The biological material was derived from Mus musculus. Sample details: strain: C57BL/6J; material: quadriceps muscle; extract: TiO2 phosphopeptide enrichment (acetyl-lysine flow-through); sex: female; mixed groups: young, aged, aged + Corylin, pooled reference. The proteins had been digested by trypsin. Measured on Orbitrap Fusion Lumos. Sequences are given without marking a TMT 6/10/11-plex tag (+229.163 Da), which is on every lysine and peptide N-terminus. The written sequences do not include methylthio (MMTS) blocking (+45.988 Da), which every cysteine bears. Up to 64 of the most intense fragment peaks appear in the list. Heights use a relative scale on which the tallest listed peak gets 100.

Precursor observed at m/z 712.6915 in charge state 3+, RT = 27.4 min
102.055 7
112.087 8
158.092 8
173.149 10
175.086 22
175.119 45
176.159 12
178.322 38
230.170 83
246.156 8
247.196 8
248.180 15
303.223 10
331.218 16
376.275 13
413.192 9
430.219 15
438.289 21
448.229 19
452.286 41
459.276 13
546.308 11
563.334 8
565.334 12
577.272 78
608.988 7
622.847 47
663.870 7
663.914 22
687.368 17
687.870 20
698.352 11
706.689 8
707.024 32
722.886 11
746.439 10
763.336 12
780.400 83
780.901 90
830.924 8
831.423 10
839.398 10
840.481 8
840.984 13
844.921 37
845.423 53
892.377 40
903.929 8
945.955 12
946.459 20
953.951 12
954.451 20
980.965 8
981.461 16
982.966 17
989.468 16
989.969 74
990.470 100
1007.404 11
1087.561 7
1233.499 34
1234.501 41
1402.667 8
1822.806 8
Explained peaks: y1 +R (175.12), y2 +A (246.16), y3 +W(+15.99) (448.23), y4 +E (577.27), y6 +AD (763.34), y7 +E (892.38), y8 +D (1007.40), y10 +PE (1233.50), y12++ +SK (839.40), b1 +T (331.22), b2 +Q (459.28), b3 +S (546.31), b4++ +K (452.29), b6++ +PE (565.33), b7++ +D (622.85), b8++ +E (687.37), b9++ +A (722.89), b10++ +D (780.40), b11++ +E (844.92), b12++ +W(+15.99) (945.96), y1-NH3 (158.09), y3-H2O (430.22), a1 (303.22), prec-H2O+++ (706.69), imm E (102.06), imm R-NH3 (112.09), tag ion (230.17), b8++ isotope (687.87), b10++ isotope (780.90), b11++ isotope (845.42), b12++ isotope (946.46), y10 isotope (1234.50)
Best match: TQSKPEDEADEW(+15.99)AR
Estimated confidence: 0.90
Elemental formula: C85[13C]8H144N22[15N]2O33
Calculated monoisotopic mass: 2135.0537 Da
Error: -0.5 ppm
Explained intensity: 61%
Bond coverage: 12 of 13
From protein: LIM domain-binding protein 3 (Ldb3, Q9JKS4)
Position in protein: 249-262
Observed mass: 2135.053 Da
Order not shown by the fragments: P5-E6